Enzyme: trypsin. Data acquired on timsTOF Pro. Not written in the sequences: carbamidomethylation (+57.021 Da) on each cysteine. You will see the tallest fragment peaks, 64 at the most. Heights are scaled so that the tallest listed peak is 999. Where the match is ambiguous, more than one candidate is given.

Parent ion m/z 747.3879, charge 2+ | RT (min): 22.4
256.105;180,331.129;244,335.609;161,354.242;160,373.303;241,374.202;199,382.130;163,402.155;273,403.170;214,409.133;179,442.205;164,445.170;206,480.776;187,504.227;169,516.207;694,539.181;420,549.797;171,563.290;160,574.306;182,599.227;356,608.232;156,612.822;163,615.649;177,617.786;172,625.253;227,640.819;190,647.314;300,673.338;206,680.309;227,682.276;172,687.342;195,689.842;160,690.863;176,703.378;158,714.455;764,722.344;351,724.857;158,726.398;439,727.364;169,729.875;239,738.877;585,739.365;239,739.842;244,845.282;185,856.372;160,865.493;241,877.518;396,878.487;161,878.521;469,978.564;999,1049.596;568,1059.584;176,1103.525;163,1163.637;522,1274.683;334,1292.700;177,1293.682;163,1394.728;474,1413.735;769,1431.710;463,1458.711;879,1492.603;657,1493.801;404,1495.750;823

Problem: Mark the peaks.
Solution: 714.455 is y6 | 877.518 is y7 | 978.564 is y8 | 1049.596 is y9 | 1163.637 is y10 | 1292.700 is y11 | 331.129 is b3 | 445.170 is b4 | 516.207 is b5 | 480.776 is y8-H2O²⁺ | 1274.683 is y11-H2O | 738.877 is p-NH3²⁺

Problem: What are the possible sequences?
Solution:
* NSENATYNLNILK: 0.99